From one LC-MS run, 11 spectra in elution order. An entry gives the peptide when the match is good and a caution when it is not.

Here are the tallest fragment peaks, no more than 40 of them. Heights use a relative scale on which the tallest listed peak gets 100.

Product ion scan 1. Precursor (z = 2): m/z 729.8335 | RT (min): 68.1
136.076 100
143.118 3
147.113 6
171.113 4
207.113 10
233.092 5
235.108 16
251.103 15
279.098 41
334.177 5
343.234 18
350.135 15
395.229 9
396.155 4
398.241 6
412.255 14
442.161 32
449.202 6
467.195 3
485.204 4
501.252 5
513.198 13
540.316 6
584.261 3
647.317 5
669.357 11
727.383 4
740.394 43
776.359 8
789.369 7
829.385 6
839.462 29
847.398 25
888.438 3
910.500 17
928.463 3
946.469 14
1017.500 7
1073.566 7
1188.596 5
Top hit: YDYAVAEQC(+57.02)P(+15.99)VK (unlikely, 35%)
Fragment ions: 147.113 -> y(1) | 647.317 -> y(5) | 776.359 -> y(6) | 847.398 -> y(7) | 946.469 -> y(8) | 1017.500 -> y(9) | 279.098 -> b(2) | 442.161 -> b(3) | 513.198 -> b(4) | 501.252 -> y(4)-H2O | 829.385 -> y(7)-H2O | 928.463 -> y(8)-H2O | 251.103 -> a(2) | 485.204 -> a(4) | 143.118 -> AV-CO internal | 171.113 -> AV internal | 207.113 -> YA-CO internal | 235.108 -> YA internal | 334.177 -> YAV internal | 350.135 -> DYA internal | 449.202 -> DYAV internal | 136.076 -> immonium Y

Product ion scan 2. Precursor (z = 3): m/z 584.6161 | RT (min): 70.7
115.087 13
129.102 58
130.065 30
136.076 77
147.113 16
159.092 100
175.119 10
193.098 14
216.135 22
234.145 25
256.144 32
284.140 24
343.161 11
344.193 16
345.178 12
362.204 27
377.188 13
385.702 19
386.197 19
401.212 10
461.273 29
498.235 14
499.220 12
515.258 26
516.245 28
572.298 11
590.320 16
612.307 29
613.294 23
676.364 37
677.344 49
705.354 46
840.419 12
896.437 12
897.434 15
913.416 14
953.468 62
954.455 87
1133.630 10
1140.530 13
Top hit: SKNANPWGGYSQ(+0.98)VQSK (probable, 85%); or SKNAN(+0.98)PWGGYSQVQSK (unlikely, 10%)
These differ only in where the modification sits.
Intensity explained: 65%
Fragment ions (top candidate): 147.113 -> y(1) | 234.145 -> y(2) | 362.204 -> y(3) | 461.273 -> y(4) | 590.320 -> y(5) | 677.344 -> y(6) | 840.419 -> y(7) | 897.434 -> y(8) | 954.455 -> y(9) | 1140.530 -> y(10) | 216.135 -> b(2) | 401.212 -> b(4) | 515.258 -> b(5) | 612.307 -> b(6) | 129.102 -> y(1)-H2O | 344.193 -> y(3)-H2O | 345.178 -> y(3)-NH3 | 498.235 -> b(5)-NH3 | 256.144 -> PW-CO internal | 284.140 -> PW internal | 136.076 -> immonium Y | 159.092 -> immonium W

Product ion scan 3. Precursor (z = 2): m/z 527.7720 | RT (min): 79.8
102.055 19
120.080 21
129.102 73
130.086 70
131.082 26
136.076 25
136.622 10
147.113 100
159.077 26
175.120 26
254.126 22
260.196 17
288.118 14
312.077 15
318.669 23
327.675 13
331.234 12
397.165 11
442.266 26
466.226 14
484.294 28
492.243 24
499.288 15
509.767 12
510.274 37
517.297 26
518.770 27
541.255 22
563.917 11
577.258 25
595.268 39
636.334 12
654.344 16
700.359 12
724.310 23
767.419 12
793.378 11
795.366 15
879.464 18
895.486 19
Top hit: SAELIGEAIK with an aluminium ion in place of three protons (+23.958 Da) (unlocalised) (probable, 90%)
From protein: Prohibitin-2 (PHB2, P50085)
Fragment ions: 147.113 -> y(1) | 260.196 -> y(2) | 331.234 -> y(3) | 541.255 -> y(5) | 654.344 -> y(6) | 327.675 -> y(6)(2+) | 767.419 -> y(7) | 159.077 -> b(2) | 288.118 -> b(3) | 724.310 -> b(7) | 129.102 -> y(1)-H2O | 130.086 -> y(1)-NH3 | 466.226 -> y(4)-H2O | 636.334 -> y(6)-H2O | 318.669 -> y(6)-H2O(2+) | 131.082 -> a(2) | 518.770 -> p-H2O(2+) | 102.055 -> immonium E

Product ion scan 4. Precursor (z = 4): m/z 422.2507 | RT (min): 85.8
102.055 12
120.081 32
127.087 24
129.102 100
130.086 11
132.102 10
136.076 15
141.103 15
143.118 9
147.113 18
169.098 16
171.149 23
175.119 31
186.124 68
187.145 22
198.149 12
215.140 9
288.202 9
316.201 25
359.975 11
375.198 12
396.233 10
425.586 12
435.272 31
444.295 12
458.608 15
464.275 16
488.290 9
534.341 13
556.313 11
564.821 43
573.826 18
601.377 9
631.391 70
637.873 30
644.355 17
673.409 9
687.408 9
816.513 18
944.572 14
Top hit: NVVVKW(+15.99)QGKPVFIR (probable, 90%)
Intensity explained: 48%
From protein: Cytochrome b-c1 complex subunit Rieske, mitochondrial (RIP1, P08067)
Fragment ions: 175.119 -> y(1) | 288.202 -> y(2) | 435.272 -> y(3) | 534.341 -> y(4) | 631.391 -> y(5) | 316.201 -> y(5)(2+) | 816.513 -> y(7) | 944.572 -> y(8) | 573.826 -> y(9)(2+) | 637.873 -> y(10)(2+) | 425.586 -> y(10)(3+) | 687.408 -> y(11)(2+) | 458.608 -> y(11)(3+) | 464.275 -> y(8)-NH3(2+) | 186.124 -> a(2) | 120.081 -> immonium F

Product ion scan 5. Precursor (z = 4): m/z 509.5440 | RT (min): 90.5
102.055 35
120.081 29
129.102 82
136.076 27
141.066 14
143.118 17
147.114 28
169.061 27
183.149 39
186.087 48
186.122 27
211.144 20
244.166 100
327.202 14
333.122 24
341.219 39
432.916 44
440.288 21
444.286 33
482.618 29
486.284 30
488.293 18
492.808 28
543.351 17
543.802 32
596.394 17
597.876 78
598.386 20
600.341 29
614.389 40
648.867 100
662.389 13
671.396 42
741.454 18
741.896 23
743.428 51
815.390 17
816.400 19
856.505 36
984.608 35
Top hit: IINVIGEPIDERGPIK(+57.02)SK (unlikely, 35%)
Fragment ions: 147.114 -> y(1) | 486.284 -> y(8)(2+) | 543.802 -> y(9)(2+) | 600.341 -> y(10)(2+) | 648.867 -> y(11)(2+) | 432.916 -> y(11)(3+) | 741.896 -> y(13)(2+) | 341.219 -> b(3) | 440.288 -> b(4) | 129.102 -> y(1)-H2O | 327.202 -> INV internal | 102.055 -> immonium E

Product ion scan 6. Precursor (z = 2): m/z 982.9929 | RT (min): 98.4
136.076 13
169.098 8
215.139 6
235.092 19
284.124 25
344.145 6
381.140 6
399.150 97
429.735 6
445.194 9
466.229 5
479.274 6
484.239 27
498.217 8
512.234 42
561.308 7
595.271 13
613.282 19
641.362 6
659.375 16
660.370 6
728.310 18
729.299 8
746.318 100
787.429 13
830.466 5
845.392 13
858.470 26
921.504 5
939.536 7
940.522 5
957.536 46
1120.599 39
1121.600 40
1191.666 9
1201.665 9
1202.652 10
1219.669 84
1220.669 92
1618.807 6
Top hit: KGSVTSVQAVYVPADDLTD (probable, 90%)
Intensity explained: 89%
From protein: ATP synthase subunit beta, mitochondrial (ATP2, P00830)
Fragment ions: 235.092 -> y(2) | 746.318 -> y(7) | 845.392 -> y(8) | 659.375 -> b(7) | 787.429 -> b(8) | 858.470 -> b(9) | 429.735 -> b(9)(2+) | 957.536 -> b(10) | 479.274 -> b(10)(2+) | 1120.599 -> b(11) | 1219.669 -> b(12) | 445.194 -> y(4)-H2O | 728.310 -> y(7)-H2O | 169.098 -> b(2)-NH3 | 641.362 -> b(7)-H2O | 939.536 -> b(10)-H2O | 940.522 -> b(10)-NH3 | 1201.665 -> b(12)-H2O | 1202.652 -> b(12)-NH3 | 1191.666 -> a(12) | 215.139 -> LT internal | 284.124 -> PAD internal | 344.145 -> DDL internal | 399.150 -> PADD internal | 512.234 -> PADDL internal | 613.282 -> PADDLT internal | 136.076 -> immonium Y | 1121.600 -> b(11) M+1 | 1220.669 -> b(12) M+1

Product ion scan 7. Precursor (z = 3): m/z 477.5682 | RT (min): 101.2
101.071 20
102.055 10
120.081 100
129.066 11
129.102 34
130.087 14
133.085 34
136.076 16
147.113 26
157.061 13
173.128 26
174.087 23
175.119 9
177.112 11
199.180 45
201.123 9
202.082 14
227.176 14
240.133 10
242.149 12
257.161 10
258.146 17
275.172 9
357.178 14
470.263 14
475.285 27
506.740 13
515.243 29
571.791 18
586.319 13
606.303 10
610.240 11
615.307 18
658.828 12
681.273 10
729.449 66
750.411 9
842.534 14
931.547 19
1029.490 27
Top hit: NSSIDAAFQSLQK + a sodium ion in place of a proton (+21.982 Da) (site open) (probable, 90%)
From protein: ATP synthase subunit 5, mitochondrial (ATP5, P09457)
Fragment ions: 147.113 -> y(1) | 275.172 -> y(2) | 475.285 -> y(4) | 750.411 -> y(6) | 1029.490 -> y(9) | 515.243 -> y(9)(2+) | 571.791 -> y(10)(2+) | 615.307 -> y(11)(2+) | 658.828 -> y(12)(2+) | 202.082 -> b(2) | 610.240 -> b(6) | 681.273 -> b(7) | 129.102 -> y(1)-H2O | 130.087 -> y(1)-NH3 | 257.161 -> y(2)-H2O | 258.146 -> y(2)-NH3 | 586.319 -> y(5)-NH3 | 506.740 -> y(9)-NH3(2+) | 606.303 -> y(11)-H2O(2+) | 174.087 -> a(2) | 173.128 -> SI-CO internal | 201.123 -> SI internal | 242.149 -> LQ internal | 101.071 -> immonium Q | 120.081 -> immonium F

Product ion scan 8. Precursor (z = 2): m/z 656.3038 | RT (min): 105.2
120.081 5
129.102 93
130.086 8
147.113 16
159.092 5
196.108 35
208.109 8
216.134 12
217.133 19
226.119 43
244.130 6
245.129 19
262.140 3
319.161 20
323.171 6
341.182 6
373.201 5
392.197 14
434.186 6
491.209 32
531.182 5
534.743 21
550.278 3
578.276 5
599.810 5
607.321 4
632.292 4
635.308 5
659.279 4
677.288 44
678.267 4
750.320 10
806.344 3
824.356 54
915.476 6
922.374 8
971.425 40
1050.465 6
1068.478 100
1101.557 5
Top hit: (+27.99)-SKPFFWGDGDK (probable, 85%)
Intensity explained: 86%
From protein: Cytochrome c oxidase subunit 13, mitochondrial (COX13, P32799)
Fragment ions: 147.113 -> y(1) | 262.140 -> y(2) | 319.161 -> y(3) | 434.186 -> y(4) | 491.209 -> y(5) | 677.288 -> y(6) | 824.356 -> y(7) | 971.425 -> y(8) | 1068.478 -> y(9) | 534.743 -> y(9)(2+) | 244.130 -> b(2) | 341.182 -> b(3) | 1050.465 -> b(9) | 129.102 -> y(1)-H2O | 130.086 -> y(1)-NH3 | 659.279 -> y(6)-H2O | 806.344 -> y(7)-H2O | 226.119 -> b(2)-H2O | 323.171 -> b(3)-H2O | 216.134 -> a(2) | 217.133 -> PF-CO internal | 245.129 -> PF internal | 392.197 -> PFF internal | 578.276 -> PFFW internal | 750.320 -> PFFWGD internal | 120.081 -> immonium F | 159.092 -> immonium W

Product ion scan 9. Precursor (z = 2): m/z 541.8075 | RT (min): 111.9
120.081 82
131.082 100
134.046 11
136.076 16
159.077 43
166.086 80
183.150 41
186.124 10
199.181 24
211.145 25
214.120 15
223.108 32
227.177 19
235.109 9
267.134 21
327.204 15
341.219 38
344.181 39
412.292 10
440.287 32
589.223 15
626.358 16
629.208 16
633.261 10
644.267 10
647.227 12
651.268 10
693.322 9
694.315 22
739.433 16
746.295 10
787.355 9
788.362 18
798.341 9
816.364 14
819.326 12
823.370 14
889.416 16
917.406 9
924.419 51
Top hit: IINVIGEPID (confident, 99%)
Intensity explained: 20%
From protein: ATP synthase subunit beta, mitochondrial (ATP2, P00830)
Fragment ions: 134.046 -> y(1) | 344.181 -> y(3) | 227.177 -> b(2) | 341.219 -> b(3) | 440.287 -> b(4) | 739.433 -> b(7) | 199.181 -> a(2) | 412.292 -> a(4)

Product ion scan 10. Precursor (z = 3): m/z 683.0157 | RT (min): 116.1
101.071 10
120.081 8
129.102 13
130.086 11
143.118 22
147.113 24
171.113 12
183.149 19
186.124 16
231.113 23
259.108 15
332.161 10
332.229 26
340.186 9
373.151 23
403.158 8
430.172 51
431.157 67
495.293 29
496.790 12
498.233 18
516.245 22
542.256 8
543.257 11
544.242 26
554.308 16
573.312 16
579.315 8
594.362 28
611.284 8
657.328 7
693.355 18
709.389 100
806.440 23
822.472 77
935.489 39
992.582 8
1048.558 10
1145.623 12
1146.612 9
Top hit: AVQNESVSSPIELNFDAVK (confident, 99%)
Intensity explained: 29%
From protein: Cytochrome b-c1 complex subunit 2, mitochondrial (QCR2, P07257)
Fragment ions: 147.113 -> y(1) | 579.315 -> y(5) | 693.355 -> y(6) | 806.440 -> y(7) | 935.489 -> y(8) | 1048.558 -> y(9) | 1145.623 -> y(10) | 573.312 -> y(10)(2+) | 171.113 -> b(2) | 542.256 -> b(5) | 129.102 -> y(1)-H2O | 130.086 -> y(1)-NH3 | 611.284 -> b(6)-H2O | 143.118 -> a(2) | 340.186 -> PIE internal | 101.071 -> immonium Q | 120.081 -> immonium F

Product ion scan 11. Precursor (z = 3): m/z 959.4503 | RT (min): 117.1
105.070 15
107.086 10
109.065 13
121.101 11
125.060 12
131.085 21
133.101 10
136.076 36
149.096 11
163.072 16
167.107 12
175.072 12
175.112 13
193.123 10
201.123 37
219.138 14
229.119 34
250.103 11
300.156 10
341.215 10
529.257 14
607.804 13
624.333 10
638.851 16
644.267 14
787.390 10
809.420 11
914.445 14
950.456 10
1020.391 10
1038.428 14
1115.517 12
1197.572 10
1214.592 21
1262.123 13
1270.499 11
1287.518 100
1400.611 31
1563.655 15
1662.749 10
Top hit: DIAQTLANSSNVVYLPSQHSGGGNSESSG (probable, 90%)
Intensity explained: 63%
From protein: Prohibitin-1 (PHB1, P40961)
Fragment ions: 163.072 -> y(2) | 250.103 -> y(3) | 1287.518 -> y(14) | 644.267 -> y(14)(2+) | 1400.611 -> y(15) | 1563.655 -> y(16) | 1662.749 -> y(17) | 229.119 -> b(2) | 300.156 -> b(3) | 529.257 -> b(5) | 914.445 -> b(9) | 1115.517 -> b(11) | 1214.592 -> b(12) | 1270.499 -> y(14)-NH3 | 624.333 -> b(6)-H2O | 809.420 -> b(8)-H2O | 1197.572 -> b(12)-NH3 | 201.123 -> a(2) | 175.072 -> SS internal | 136.076 -> immonium Y

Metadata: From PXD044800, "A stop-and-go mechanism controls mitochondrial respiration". Material from Saccharomyces cerevisiae was analysed. Sample details: material: mitochondria. The enzyme used for digestion was trypsin. Instrument used: Orbitrap Exploris 480.